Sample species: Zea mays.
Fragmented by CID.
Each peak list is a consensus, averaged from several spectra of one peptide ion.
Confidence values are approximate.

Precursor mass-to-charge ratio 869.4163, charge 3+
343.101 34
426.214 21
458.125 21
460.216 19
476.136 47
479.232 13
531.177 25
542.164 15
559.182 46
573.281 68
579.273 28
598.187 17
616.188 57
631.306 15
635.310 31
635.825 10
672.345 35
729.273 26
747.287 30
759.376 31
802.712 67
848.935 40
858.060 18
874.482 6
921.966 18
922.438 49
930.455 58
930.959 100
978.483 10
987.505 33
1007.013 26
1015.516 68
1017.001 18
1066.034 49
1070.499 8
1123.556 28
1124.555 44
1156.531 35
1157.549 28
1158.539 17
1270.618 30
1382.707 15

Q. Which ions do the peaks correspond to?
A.
426.214  y4
573.281  y5
672.345  y6
759.376  y7
922.438  y8
1156.531  y10
635.310  y11++
1382.707  y12
848.935  y15++
930.455  y16++
1015.516  y18++
1066.034  y19++
1123.556  y20++
802.712  y21+++
476.136  b4
747.287  b7
978.483  y17-NH3++
1007.013  y18-NH3++
343.101  b3-H2O
458.125  b4-H2O
616.188  b6-H2O
729.273  b7-H2O
930.959  y16++ isotope
1157.549  y10 isotope
1158.539  y10 2nd isotope

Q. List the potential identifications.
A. EAC[Carbamidomethyl]DTGLYNTVIISFYSVFGHGR
Chance of being right: 0.99